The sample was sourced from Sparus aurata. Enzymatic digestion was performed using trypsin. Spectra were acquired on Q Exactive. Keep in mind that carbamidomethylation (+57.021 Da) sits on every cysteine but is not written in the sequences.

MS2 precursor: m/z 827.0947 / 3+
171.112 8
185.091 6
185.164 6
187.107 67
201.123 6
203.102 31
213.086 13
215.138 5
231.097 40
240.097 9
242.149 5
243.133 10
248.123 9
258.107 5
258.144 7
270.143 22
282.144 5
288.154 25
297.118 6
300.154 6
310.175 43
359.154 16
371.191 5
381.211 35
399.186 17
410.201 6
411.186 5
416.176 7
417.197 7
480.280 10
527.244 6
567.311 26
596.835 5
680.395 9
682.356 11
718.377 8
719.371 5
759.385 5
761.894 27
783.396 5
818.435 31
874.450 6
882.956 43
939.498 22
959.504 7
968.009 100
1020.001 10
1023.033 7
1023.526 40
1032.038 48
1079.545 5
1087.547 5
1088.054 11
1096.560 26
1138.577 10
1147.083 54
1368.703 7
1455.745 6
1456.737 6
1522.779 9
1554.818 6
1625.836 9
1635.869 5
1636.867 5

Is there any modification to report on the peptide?
No modification to report.

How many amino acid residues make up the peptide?
Its length is 22 residues.

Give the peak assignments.
y2 +YK (310.175), y3 +A (381.211), y4 +V (480.280), y5 +S (567.311), y6 +L (680.395), y10 2+ (596.835), y12 2+ +NE (718.377), y13 +S (1522.779), y13 2+ (761.894), y14 +L (1635.869), y14 2+ (818.435), y15 2+ +E (882.956), y16 2+ +L (939.498), y17 2+ +G (968.009), y18 2+ +Q (1032.038), y19 2+ +E (1096.560), y20 2+ +T (1147.083), b2 +SV (187.107), b3 +T (288.154), b4 +E (417.197), y15-NH3 2+ (874.450), y17-NH3 2+ (959.504), y18-H2O 2+ (1023.033), y18-NH3 2+ (1023.526), y19-H2O 2+ (1087.547), y19-NH3 2+ (1088.054), y20-NH3 2+ (1138.577), b3-H2O (270.143), b4-H2O (399.186), b5-H2O (527.244), GL internal (171.112), VT internal (201.123), TE-CO internal (203.102), TE-H2O internal (213.086), LE-CO internal (215.138), TE internal (231.097), EQ-H2O internal (240.097), LE internal (243.133), EQ internal (258.107), SVA internal (258.144), GLE-H2O internal (282.144), GLE internal (300.154), TEQ internal (359.154), TEQG internal (416.176), y14 iso1 (1636.867)

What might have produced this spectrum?
SVTEQGLELSNEERNLLSVAYK
Confidence: 99%

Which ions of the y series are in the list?
y2, y3, y4, y5, y6, y10, y12, y13, y14, y15, y16, y17, y18, y19 and y20.

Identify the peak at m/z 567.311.
That peak, m/z 567.311, is y5: the last 5 residues (SVAYK), charge 1+.

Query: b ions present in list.
b2, b3 and b4.